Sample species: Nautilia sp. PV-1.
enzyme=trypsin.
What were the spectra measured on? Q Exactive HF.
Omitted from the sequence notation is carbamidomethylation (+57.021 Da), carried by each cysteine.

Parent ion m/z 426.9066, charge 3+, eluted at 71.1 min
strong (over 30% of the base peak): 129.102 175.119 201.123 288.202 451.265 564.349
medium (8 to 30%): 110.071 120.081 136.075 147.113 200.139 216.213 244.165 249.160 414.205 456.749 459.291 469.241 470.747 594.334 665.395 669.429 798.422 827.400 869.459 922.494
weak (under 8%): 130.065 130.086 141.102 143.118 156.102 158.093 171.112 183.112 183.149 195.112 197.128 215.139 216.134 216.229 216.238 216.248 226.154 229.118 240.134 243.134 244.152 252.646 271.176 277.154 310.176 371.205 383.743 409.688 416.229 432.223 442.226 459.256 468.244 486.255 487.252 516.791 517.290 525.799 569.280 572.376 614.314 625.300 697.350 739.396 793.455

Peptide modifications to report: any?
None to report.

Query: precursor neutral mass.
1277.698 Da. Working: subtract the proton mass 1.00728 from the m/z, then multiply by 3.

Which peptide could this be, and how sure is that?
DIKEQTLYIR
Match confidence: high, 99%

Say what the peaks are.
y3 (451.265), a2 (201.123), y1 (175.119), y4 (564.349), y2 (288.202), Imm-Y (136.075), internal LY-CO (249.160), y7 (922.494), y5 (665.395), internal TL-H2O (197.128), y2-NH3 (271.176), b6-H2O (697.350), y8-NH3^2+ (517.290), internal TL (215.139), b4 (486.255), b2 (229.118), b8-H2O^2+ (487.252), y8^2+ (525.799), b4-H2O (468.244), internal LY (277.154), y1-NH3 (158.093), y6 (793.455), y8-H2O^2+ (516.791), b5 (614.314)

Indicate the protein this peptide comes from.
DNA-directed RNA polymerase subunit beta (rpoB, B9L7J6, Nautilia profundicola), residues 119 to 128.